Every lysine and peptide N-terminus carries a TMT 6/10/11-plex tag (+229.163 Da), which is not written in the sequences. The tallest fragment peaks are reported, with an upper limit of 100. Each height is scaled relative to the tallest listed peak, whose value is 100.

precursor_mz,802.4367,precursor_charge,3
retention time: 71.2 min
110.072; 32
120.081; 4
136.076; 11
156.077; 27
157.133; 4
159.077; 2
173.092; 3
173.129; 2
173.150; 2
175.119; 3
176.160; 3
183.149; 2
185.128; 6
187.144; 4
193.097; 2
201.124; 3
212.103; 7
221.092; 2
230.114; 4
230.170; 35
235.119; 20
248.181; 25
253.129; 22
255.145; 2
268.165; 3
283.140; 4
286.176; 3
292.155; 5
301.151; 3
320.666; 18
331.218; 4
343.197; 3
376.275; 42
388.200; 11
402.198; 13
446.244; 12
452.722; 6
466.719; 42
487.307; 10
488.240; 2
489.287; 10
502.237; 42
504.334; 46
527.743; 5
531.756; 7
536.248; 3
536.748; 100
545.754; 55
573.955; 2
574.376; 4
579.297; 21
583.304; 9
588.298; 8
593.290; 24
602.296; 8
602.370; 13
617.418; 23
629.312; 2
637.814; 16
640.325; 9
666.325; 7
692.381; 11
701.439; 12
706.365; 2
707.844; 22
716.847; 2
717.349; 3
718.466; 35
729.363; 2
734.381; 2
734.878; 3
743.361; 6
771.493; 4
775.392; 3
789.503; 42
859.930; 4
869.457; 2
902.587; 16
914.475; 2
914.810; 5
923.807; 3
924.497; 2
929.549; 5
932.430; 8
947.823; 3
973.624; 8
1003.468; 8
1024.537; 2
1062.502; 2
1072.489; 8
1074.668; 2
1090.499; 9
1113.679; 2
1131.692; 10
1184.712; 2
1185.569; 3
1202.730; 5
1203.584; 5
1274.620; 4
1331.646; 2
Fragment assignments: y1 +K = 376.275; y2 +Q = 504.334; y3 +L = 617.418; y4 +T = 718.466; y5 +A = 789.503; y6 +I = 902.587; y7 +A = 973.624; y8 +T = 1074.668; y9 +G = 1131.692; y10 +A = 1202.730; b1 +T = 331.218; b2 +D = 446.244; b3 +H = 583.304; b3 2+ = 292.155; b4 +G = 640.325; b4 2+ = 320.666; b5 2+ +Y = 402.198; b6 +E = 932.430; b6 2+ = 466.719; b7 +A = 1003.468; b7 2+ = 502.237; b8 +S = 1090.499; b8 2+ = 545.754; b9 +I = 1203.584; b9 2+ = 602.296; b10 +A = 1274.620; b10 2+ = 637.814; b11 +G = 1331.646; b11 2+ = 666.325; b12 2+ +T = 716.847; y4-NH3 = 701.439; y5-H2O = 771.493; y9-H2O = 1113.679; y10-H2O = 1184.712; b8-H2O = 1072.489; b8-H2O 2+ = 536.748; b9-H2O = 1185.569; b9-H2O 2+ = 593.290; b12-H2O 2+ = 707.844; b13-H2O 2+ = 743.361; a8 = 1062.502; IA-CO internal = 157.133; AS internal = 159.077; TA internal = 173.092; SI-CO internal = 173.129; IA internal = 185.128; GY-CO internal = 193.097; SI internal = 201.124; AGT-H2O internal = 212.103; GY internal = 221.092; AGT internal = 230.114; TAI-H2O internal = 268.165; TAI internal = 286.176; AGTA internal = 301.151; TLQ internal = 343.197; Imm-H = 110.072; Imm-Y = 136.076; tag ion = 230.170; b12 2+ M+1 = 717.349
Best candidate: TDHGYEASIAGTAIATLQK
Match confidence: 0.99
Lower-ranked matches: none
Mods: only the fixed ones
Elemental formula: C100[13C]8H175N25[15N]2O34
Monoisotopic mass: 2404.3004 Da
Error: -5.0 ppm
Explained intensity: 75%
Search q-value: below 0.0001
Species: Equus caballus
Residues the ladder does not order: none

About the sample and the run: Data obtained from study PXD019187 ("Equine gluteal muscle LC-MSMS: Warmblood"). Sample: Equus caballus. Protease: trypsin. Tandem mass spectra were obtained on Q Exactive HF.